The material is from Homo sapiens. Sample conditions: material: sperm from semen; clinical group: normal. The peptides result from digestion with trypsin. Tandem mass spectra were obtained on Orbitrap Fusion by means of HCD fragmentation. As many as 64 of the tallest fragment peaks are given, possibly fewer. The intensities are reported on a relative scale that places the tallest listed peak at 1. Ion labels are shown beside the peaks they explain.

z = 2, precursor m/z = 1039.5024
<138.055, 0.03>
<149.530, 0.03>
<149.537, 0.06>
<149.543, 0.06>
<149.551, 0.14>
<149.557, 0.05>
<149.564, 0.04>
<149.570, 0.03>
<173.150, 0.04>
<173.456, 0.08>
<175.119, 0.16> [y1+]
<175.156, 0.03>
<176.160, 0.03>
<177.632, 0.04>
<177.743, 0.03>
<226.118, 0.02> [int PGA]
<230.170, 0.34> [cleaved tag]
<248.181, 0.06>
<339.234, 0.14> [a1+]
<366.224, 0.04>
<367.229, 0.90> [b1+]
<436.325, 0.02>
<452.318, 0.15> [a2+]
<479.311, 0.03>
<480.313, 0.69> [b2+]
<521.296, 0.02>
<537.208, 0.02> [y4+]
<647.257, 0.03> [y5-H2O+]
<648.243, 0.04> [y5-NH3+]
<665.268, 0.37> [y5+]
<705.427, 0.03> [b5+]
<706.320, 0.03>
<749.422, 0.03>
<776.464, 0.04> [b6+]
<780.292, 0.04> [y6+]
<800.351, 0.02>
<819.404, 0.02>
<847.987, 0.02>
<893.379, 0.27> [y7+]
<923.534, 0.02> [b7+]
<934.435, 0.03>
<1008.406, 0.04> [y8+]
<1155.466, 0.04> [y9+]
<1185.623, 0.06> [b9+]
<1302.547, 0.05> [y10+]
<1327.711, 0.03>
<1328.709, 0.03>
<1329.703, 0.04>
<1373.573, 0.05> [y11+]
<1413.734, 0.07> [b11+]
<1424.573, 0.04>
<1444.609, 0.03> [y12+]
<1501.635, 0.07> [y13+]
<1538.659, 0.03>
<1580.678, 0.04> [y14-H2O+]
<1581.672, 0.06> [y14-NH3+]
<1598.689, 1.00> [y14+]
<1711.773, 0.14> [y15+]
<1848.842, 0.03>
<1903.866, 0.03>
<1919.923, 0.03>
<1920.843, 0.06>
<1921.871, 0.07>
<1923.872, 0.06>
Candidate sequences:
  [+229.1629]-HIPGAAFFDIDQC[+57.0215]SDR - high, 99%
PTMs: a TMT 6/10/11-plex tag on the N-terminus and carbamidomethylation on C13 | From protein: 3-mercaptopyruvate sulfurtransferase (MPST, P25325) | Residues: 53-68 | Taxon: Homo sapiens | Residues the ladder does not order: C13-D15